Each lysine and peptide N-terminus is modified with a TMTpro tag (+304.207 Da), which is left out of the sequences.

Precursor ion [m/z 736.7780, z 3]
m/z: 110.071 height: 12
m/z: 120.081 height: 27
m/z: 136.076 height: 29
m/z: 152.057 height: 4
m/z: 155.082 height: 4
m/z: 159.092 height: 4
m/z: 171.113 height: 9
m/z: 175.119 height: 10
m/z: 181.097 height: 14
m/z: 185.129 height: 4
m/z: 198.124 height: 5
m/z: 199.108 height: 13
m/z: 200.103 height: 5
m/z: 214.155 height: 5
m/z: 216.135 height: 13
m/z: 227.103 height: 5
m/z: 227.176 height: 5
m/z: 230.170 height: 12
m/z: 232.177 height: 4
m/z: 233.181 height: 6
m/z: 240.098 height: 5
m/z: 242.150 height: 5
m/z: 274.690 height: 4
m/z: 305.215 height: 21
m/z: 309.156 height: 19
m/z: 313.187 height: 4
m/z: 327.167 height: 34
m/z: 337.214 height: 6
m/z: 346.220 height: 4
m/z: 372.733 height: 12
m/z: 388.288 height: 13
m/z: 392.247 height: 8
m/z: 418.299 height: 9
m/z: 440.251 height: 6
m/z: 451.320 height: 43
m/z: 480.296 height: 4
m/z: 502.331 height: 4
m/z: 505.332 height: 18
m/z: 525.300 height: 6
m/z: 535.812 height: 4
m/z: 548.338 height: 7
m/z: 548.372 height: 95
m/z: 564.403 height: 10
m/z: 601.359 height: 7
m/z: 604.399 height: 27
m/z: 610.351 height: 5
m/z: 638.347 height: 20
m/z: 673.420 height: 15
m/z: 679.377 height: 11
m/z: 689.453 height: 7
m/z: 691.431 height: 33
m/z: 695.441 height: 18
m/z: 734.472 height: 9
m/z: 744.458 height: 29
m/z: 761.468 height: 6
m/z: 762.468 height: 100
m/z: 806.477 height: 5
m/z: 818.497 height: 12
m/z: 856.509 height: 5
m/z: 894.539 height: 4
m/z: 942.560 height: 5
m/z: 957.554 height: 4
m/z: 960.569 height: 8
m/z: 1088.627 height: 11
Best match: SLVSAPTQILAQFPK
Estimated confidence: 99%
Modified residues: only the fixed ones
Chemical formula: C90[13C]14H172N20[15N]4O27
Theoretical neutral mass: 2207.3175 Da
Mass error: -2.4 ppm
Source protein: BRCA2-interacting transcriptional repressor EMSY (EMSY, Q7Z589)
Organism: Homo sapiens
Order not shown by the fragments: P6-T7, A11-Q12
Peak assignments:
m/z: 110.071 height: 12 assignment: unknown
m/z: 120.081 height: 27 assignment: imm(F)
m/z: 136.076 height: 29 assignment: unknown
m/z: 152.057 height: 4 assignment: unknown
m/z: 155.082 height: 4 assignment: unknown
m/z: 159.092 height: 4 assignment: unknown
m/z: 171.113 height: 9 assignment: int PT-CO
m/z: 175.119 height: 10 assignment: unknown
m/z: 181.097 height: 14 assignment: int PT-H2O
m/z: 185.129 height: 4 assignment: int LA
m/z: 198.124 height: 5 assignment: unknown
m/z: 199.108 height: 13 assignment: int PT
m/z: 200.103 height: 5 assignment: int AQ
m/z: 214.155 height: 5 assignment: int QI-CO
m/z: 216.135 height: 13 assignment: unknown
m/z: 227.103 height: 5 assignment: unknown
m/z: 227.176 height: 5 assignment: int IL
m/z: 230.170 height: 12 assignment: unknown
m/z: 232.177 height: 4 assignment: unknown
m/z: 233.181 height: 6 assignment: unknown
m/z: 240.098 height: 5 assignment: unknown
m/z: 242.150 height: 5 assignment: int QI
m/z: 274.690 height: 4 assignment: y_2^2
m/z: 305.215 height: 21 assignment: tag ion
m/z: 309.156 height: 19 assignment: int PTQ-H2O
m/z: 313.187 height: 4 assignment: int LAQ
m/z: 327.167 height: 34 assignment: int PTQ
m/z: 337.214 height: 6 assignment: unknown
m/z: 346.220 height: 4 assignment: unknown
m/z: 372.733 height: 12 assignment: unknown
m/z: 388.288 height: 13 assignment: unknown
m/z: 392.247 height: 8 assignment: b_1
m/z: 418.299 height: 9 assignment: unknown
m/z: 440.251 height: 6 assignment: int PTQI
m/z: 451.320 height: 43 assignment: y_1
m/z: 480.296 height: 4 assignment: unknown
m/z: 502.331 height: 4 assignment: unknown
m/z: 505.332 height: 18 assignment: b_2
m/z: 525.300 height: 6 assignment: unknown
m/z: 535.812 height: 4 assignment: unknown
m/z: 548.338 height: 7 assignment: unknown
m/z: 548.372 height: 95 assignment: y_2
m/z: 564.403 height: 10 assignment: unknown
m/z: 601.359 height: 7 assignment: unknown
m/z: 604.399 height: 27 assignment: b_3
m/z: 610.351 height: 5 assignment: unknown
m/z: 638.347 height: 20 assignment: unknown
m/z: 673.420 height: 15 assignment: b_4-H2O
m/z: 679.377 height: 11 assignment: unknown
m/z: 689.453 height: 7 assignment: unknown
m/z: 691.431 height: 33 assignment: b_4
m/z: 695.441 height: 18 assignment: y_3
m/z: 734.472 height: 9 assignment: a_5
m/z: 744.458 height: 29 assignment: b_5-H2O
m/z: 761.468 height: 6 assignment: unknown
m/z: 762.468 height: 100 assignment: b_5
m/z: 806.477 height: 5 assignment: y_4-NH3
m/z: 818.497 height: 12 assignment: unknown
m/z: 856.509 height: 5 assignment: unknown
m/z: 894.539 height: 4 assignment: y_5
m/z: 942.560 height: 5 assignment: b_7-H2O
m/z: 957.554 height: 4 assignment: unknown
m/z: 960.569 height: 8 assignment: b_7
m/z: 1088.627 height: 11 assignment: b_8

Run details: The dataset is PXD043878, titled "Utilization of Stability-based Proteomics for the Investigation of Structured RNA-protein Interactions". organism=Homo sapiens. Conditions of this sample: strain: LNCaP; material: nuclear lysate. Proteins were cut into peptides with trypsin. MS instrument: Orbitrap Exploris 480 | fragmentation: HCD.